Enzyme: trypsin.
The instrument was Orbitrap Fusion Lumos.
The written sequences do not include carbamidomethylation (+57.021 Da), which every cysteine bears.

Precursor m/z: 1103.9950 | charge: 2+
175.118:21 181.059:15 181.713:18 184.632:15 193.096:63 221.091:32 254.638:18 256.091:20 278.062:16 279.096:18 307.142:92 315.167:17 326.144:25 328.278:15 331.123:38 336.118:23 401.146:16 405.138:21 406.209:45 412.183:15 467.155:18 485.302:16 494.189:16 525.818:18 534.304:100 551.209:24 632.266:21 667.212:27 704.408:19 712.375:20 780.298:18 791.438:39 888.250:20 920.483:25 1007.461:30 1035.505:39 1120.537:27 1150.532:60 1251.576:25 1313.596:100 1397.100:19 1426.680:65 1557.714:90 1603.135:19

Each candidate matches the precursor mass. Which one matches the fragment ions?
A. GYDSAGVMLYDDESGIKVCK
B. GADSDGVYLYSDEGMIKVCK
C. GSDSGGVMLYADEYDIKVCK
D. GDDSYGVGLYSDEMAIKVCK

A, which is GYDSAGVMLYDDESGIKVCK.

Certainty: near certain
Peak labels:
y2: 307.142
y3: 406.209
y4: 534.304
y6: 704.408
y7: 791.438
y8: 920.483
y9: 1035.505
y10: 1150.532
y11: 1313.596
y12: 1426.680
y13: 1557.714
b2: 221.091
b3: 336.118
b5: 494.189
b6: 551.209
b4-H2O: 405.138
b7-H2O: 632.266
a2: 193.096
internal YD: 279.096
internal SAGV: 315.167
internal DSAG: 331.123